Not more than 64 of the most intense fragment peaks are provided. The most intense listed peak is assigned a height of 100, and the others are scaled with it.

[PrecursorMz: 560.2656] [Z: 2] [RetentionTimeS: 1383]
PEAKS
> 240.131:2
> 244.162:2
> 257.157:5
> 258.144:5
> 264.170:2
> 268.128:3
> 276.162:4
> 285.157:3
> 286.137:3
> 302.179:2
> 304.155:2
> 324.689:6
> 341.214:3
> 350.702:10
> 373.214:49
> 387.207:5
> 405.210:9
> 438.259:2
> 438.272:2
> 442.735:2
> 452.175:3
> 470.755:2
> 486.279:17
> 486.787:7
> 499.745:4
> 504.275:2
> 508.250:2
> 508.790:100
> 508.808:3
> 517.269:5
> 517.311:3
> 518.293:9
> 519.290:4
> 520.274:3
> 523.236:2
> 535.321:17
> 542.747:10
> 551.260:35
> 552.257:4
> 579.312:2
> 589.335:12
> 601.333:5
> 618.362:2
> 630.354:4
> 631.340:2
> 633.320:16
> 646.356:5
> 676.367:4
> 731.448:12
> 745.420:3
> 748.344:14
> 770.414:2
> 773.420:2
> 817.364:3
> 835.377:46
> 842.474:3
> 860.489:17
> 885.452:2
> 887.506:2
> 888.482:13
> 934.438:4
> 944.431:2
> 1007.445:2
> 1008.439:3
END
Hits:
- (+57.02)-QVSDDLTER 80%
Precursor neutral mass: 1118.517 Da
What each peak is: 405.210 [y3] | 518.293 [y4] | 633.320 [y5] | 748.344 [y6] | 835.377 [y7] | 934.438 [y8] | 285.157 [b2] | 817.364 [y7-H2O] | 268.128 [b2-NH3] | 257.157 [a2] | 551.260 [precursor-H2O(2+)]

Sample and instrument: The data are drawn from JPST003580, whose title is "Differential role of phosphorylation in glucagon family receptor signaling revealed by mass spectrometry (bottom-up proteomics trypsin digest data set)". Sample: Homo sapiens. Recorded for this sample: strain: FreeStyle 293-F; material: cells; treatment: biotinylated GCGR agonist; dose: 1 µM; time: 10 min. Protease used: trypsin.